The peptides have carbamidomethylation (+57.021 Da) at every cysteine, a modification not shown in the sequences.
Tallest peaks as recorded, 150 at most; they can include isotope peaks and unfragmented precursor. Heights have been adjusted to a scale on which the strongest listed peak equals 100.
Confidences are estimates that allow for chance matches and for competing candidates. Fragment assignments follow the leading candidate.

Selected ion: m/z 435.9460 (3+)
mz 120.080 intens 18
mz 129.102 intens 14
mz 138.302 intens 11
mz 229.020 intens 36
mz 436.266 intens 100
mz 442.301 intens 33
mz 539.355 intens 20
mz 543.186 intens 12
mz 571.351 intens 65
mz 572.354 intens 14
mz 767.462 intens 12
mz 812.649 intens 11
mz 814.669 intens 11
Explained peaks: b4+ (442.301) | b5+ (539.355) | y5+ (571.351) | y5+ M+1 (572.354)
ID: KSLIPPVPRISV 90%
Modifications: none | Formula: C61H108N16O15 | Monoisotopic mass: 1304.8180 Da | Error: -1.4 ppm | Bonds covered: 3 of 11 | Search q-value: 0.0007 | From protein: Vexin (VXN, Q8TAG6) | Protein's organism: Homo sapiens | Neutral mass: 1304.816 Da | Stretches of unproven order: K1-I4, P6-V7, P8-V12

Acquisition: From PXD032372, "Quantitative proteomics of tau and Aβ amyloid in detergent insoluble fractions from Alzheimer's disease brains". organism=Homo sapiens. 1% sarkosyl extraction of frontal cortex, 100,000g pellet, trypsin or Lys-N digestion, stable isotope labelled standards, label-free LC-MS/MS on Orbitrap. Conditions of this sample: material: frontal cortex; clinical group: Alzheimer's disease. Digested with Lys-N. For these measurements the instrument was Orbitrap Eclipse and fragmentation was done by HCD.